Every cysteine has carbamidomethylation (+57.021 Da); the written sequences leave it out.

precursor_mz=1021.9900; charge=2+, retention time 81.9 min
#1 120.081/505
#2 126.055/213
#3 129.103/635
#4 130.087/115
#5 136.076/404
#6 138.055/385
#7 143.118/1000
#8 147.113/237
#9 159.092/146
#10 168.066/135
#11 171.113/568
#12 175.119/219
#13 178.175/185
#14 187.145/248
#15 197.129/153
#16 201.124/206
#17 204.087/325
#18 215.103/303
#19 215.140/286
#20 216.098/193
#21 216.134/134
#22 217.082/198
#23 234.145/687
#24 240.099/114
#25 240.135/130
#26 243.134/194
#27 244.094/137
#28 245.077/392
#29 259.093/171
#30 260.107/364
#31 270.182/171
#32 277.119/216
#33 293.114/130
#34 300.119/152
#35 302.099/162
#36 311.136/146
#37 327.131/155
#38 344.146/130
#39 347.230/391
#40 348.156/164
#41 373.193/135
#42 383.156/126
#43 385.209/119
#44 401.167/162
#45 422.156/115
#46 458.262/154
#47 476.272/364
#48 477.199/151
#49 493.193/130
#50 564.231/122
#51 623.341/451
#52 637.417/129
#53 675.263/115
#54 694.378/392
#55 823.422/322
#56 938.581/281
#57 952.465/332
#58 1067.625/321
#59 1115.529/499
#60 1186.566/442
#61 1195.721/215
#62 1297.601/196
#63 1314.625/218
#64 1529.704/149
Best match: GIVDQSQQAYQ(deam)EAFEISK picked at isotope +1 [55%]; else GIVDQ(deam)SQQAYQ(deam)EAFEISK [30%]
The 1 Da shift has two readings: isotope or deamidation.
Observed mass: 2041.965 Da (M+1 peak)
What each peak is (first sequence):
* 147.113 = y1
* 234.145 = y2
* 347.230 = y3
* 476.272 = y4
* 623.341 = y5
* 694.378 = y6
* 823.422 = y7
* 952.465 = y8
* 1115.529 = y9
* 1186.566 = y10
* 1314.625 = y11
* 1529.704 = y13
* 171.113 = b2
* 270.182 = b3
* 385.209 = b4
* 129.103 = y1-H2O
* 130.087 = y1-NH3
* 216.134 = y2-H2O
* 458.262 = y4-H2O
* 1297.601 = y11-NH3
* 143.118 = a2
* 201.124 = int. IS
* 215.103 = int. VD
* 215.140 = int. EI-CO
* 216.098 = int. QS
* 243.134 = int. EI
* 244.094 = int. DQ
* 259.093 = int. Q(deam)E
* 277.119 = int. FE
* 293.114 = int. YQ(deam)
* 348.156 = int. EAF
* 422.156 = int. YQ(deam)E
* 477.199 = int. Q(deam)EAF
* 493.193 = int. AYQ(deam)E
* 120.081 = immonium F
* 136.076 = immonium Y

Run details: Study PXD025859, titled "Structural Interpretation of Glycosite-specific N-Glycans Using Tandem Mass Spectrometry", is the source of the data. Sample conditions: organism: Mus musculus; material: brain; treatment: sialidase. Digestion of the proteins employed trypsin. How were the spectra acquired? On Orbitrap Fusion Lumos, using HCD.